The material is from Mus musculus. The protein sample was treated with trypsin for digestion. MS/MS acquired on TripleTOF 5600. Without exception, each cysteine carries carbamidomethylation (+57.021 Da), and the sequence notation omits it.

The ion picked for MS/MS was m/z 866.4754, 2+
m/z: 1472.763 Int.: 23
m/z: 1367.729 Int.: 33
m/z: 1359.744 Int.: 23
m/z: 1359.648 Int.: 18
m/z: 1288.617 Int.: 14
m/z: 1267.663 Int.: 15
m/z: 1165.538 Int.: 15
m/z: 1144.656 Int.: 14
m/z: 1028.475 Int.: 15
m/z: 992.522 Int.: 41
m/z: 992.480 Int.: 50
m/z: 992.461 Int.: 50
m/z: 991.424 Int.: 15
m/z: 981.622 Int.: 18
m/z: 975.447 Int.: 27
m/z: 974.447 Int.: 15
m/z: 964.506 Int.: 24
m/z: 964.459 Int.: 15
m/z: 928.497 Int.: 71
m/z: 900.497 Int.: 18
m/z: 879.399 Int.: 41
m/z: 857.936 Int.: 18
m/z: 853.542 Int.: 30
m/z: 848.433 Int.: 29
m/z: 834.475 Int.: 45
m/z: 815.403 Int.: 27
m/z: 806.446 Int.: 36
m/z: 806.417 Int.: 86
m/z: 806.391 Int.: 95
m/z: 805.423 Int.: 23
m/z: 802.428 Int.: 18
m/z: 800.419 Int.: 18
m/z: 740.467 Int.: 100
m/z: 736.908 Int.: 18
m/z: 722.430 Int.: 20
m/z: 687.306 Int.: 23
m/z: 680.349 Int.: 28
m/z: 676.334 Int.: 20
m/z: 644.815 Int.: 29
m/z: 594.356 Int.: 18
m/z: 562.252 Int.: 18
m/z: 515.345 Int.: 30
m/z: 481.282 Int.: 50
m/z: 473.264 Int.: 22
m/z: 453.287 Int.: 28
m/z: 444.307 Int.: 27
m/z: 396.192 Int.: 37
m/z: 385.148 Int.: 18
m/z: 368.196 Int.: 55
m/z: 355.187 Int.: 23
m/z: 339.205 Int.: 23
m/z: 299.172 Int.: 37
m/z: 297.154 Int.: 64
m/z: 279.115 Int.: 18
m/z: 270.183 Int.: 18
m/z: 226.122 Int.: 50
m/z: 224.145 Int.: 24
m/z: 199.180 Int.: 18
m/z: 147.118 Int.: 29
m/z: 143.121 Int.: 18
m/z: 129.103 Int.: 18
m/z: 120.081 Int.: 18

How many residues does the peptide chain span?
It has 15 residues.

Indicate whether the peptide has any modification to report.
Yes, modified as follows: oxidation on M3.

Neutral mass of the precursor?
1730.936 Da, the result of (m/z minus 1.00728) times 2.

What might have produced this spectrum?
KPM(ox)TNYQIPQAALLK (prob. 99%)

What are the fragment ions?
444.307  y4+
515.345  y5+ +A
740.467  y7+ +PQ
853.542  y8+ +I
981.622  y9+ +Q
1144.656  y10+ +Y
1359.744  y12+ +TN
802.428  y14++ +PM(ox)
879.399  b7+
992.480  b8+ +I
1288.617  b11+ +PQA
644.815  b11++
1359.648  b12+ +A
680.349  b12++
1472.763  b13+ +L
815.403  b7-CH4SO+
975.447  b8-NH3+
834.475  precursor-CH4SO++
297.154  internal-PQA
594.356  internal-PQAALL

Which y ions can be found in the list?
y4, y5, y7, y8, y9, y10, y12 and y14.

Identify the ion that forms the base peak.
The peak at m/z 740.467 is y7+: the last 7 residues (PQAALLK), charge 1+.

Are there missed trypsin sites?
No site was missed.